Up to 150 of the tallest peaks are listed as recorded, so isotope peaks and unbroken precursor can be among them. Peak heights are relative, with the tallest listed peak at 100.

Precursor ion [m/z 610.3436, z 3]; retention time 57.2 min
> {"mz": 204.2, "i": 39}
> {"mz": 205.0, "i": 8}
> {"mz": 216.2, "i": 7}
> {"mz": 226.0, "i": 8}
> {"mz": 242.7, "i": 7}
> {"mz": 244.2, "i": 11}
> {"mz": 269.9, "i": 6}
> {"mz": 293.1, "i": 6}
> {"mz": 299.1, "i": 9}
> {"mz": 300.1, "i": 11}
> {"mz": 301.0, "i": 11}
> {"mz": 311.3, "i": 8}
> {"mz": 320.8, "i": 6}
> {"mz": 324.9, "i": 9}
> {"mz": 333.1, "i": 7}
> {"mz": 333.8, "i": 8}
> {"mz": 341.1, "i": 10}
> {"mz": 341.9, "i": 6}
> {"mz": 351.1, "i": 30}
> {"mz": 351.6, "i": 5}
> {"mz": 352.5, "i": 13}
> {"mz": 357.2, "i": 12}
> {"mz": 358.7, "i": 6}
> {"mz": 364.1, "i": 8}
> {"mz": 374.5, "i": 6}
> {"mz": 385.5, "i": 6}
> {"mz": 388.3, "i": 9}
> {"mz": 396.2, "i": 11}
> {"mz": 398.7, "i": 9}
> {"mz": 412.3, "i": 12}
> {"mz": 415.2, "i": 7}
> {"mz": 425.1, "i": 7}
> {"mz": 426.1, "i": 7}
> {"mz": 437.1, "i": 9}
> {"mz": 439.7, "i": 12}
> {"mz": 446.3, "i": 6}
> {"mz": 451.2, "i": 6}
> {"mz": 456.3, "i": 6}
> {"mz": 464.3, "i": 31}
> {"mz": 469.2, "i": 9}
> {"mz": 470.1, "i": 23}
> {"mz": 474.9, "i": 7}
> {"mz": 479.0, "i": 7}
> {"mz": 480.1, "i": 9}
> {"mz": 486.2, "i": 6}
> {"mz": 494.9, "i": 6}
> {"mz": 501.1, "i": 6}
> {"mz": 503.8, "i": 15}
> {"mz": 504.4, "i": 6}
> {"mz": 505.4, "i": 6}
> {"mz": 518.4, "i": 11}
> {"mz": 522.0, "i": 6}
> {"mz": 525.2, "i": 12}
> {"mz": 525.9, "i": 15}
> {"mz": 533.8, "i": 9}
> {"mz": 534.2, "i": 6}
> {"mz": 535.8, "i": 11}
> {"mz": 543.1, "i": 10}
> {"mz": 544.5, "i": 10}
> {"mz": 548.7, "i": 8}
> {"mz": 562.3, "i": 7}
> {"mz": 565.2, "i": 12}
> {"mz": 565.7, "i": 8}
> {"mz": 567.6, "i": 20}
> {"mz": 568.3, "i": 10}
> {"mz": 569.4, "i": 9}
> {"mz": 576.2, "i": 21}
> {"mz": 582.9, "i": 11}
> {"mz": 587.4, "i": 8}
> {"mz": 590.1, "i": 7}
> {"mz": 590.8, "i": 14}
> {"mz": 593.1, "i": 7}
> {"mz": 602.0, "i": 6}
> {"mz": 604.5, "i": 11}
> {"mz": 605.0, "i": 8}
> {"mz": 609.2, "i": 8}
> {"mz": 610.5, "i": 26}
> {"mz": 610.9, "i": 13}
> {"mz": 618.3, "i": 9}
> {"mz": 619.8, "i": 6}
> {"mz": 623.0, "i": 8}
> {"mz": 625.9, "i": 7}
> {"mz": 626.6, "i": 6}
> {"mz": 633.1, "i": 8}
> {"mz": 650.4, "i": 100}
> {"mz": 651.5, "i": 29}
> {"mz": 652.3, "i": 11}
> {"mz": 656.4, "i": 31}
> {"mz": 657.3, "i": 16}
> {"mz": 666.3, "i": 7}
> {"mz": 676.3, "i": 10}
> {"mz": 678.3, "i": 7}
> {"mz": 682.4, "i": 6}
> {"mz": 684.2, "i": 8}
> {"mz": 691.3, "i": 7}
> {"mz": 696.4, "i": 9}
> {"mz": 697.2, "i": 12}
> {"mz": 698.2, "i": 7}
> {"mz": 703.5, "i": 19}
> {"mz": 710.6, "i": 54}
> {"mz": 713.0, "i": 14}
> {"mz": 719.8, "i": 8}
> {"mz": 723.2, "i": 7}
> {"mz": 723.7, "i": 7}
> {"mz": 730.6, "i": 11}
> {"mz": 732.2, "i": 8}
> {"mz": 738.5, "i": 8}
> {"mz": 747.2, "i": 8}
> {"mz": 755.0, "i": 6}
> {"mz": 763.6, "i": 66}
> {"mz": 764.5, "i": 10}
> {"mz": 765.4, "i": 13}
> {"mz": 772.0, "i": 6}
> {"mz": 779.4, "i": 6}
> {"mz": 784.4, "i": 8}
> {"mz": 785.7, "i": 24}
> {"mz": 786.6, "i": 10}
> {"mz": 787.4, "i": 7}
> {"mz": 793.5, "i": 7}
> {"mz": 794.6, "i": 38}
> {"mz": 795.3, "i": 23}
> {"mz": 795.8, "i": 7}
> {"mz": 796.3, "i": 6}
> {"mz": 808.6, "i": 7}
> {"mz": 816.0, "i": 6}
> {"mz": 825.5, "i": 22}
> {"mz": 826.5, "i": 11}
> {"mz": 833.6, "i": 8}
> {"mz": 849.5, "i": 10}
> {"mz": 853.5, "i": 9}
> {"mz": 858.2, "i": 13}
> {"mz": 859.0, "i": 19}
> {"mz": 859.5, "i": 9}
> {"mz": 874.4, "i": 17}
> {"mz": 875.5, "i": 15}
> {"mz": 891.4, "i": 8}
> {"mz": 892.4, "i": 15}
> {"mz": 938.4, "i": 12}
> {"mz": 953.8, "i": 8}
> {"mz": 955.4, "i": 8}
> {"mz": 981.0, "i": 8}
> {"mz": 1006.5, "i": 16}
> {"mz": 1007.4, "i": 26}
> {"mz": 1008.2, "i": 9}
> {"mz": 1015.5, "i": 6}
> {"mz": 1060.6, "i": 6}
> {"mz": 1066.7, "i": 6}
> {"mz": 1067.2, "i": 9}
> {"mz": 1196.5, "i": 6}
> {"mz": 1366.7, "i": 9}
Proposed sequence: IKKPNEIDQLGEIFGK
Probability correct: 50%
Competing matches: IKKPNEIDQLGELFGK - 50%
What each peak is, assuming the first: [(204.2, "y2"), (351.1, "y3"), (464.3, "y4"), (650.4, "y6"), (763.6, "y7"), (891.4, "y8"), (1006.5, "y9"), (503.8, "y9++"), (730.6, "y13++"), (794.6, "y14++"), (710.6, "b6"), (412.3, "b7++"), (938.4, "b8"), (470.1, "b8++"), (1066.7, "b9"), (533.8, "b9++"), (604.5, "prec-H2O+++"), (651.5, "y6 isotope"), (764.5, "y7 isotope")]

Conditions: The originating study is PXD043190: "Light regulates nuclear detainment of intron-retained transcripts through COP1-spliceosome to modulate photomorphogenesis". Biological source: Arabidopsis thaliana. Sample conditions: genotype: DCS6 overexpression (YFP tag); treatment: immunoprecipitation bait DCS6 (YFP tag). The peptides result from digestion with trypsin. Mass spectrometer: Orbitrap Fusion. Fragmentation method: HCD. Expect fragment mass errors of up to 0.5 m/z.